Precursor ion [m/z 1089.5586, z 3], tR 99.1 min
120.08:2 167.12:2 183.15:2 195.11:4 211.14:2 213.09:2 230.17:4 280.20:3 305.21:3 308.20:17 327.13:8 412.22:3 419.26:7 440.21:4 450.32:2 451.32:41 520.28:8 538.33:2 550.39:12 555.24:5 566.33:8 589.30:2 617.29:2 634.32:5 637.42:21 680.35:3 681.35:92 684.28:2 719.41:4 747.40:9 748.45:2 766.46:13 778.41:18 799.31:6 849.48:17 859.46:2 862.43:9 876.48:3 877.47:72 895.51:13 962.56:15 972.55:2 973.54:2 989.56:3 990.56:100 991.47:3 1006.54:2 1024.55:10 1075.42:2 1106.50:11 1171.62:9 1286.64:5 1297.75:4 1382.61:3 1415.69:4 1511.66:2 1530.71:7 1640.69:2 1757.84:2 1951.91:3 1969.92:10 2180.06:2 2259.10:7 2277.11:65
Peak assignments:
- imm. F, 120.08
- int(PP-28), 167.12
- int(LP-28), 183.15
- int(PP), 195.11
- int(LP), 211.14
- int(DP), 213.09
- intact tag, 305.21
- int(LPP), 308.20
- int(PDN), 327.13
- b1, 419.26
- int(LPDN), 440.21
- y1, 451.32
- int(PPLPD), 520.28
- a2, 538.33
- y2, 550.39
- int(PDNID), 555.24
- b2, 566.33
- int(PPLPDN), 634.32
- y3, 637.42
- b3, 681.35
- int(PDNIDE), 684.28
- y4-18, 748.45
- y4, 766.46
- b4, 778.41
- a5, 849.48
- b5-18, 859.46
- b5, 877.47
- y5, 895.51
- a6, 962.56
- b6-18, 972.55
- b6-17, 973.54
- b6, 990.56
- y6-18, 1006.54
- y6, 1024.55
- y7, 1171.62
- y8, 1286.64
- b9, 1297.75
- y9, 1415.69
- y10, 1530.71
- y12, 1757.84
- y14-18, 1951.91
- y14, 1969.92
- y16, 2180.06
- y17-18, 2259.10
- y17, 2277.11
Suggested sequence: [+304.2071]-NFDPVLPPLPDNIDEDFEEESVK[+304.2071]
Reliability: 0.99
Elemental formula: C135[13C]14H226N28[15N]4O49; Error: +0.4 ppm; Matched intensity: 89%; Protein's organism: Rattus norvegicus; Precursor neutral mass: 3265.654 Da

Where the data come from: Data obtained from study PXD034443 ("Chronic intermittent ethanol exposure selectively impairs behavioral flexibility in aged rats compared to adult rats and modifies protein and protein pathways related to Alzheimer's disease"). Organism(s): Rattus norvegicus. Sample details: material: hippocampus; time: young adult (8 weeks old at start); tmt mix: ethanol gavage and water gavage rats; fraction: 16. The sample was digested using trypsin. Instrument | Q Exactive HF.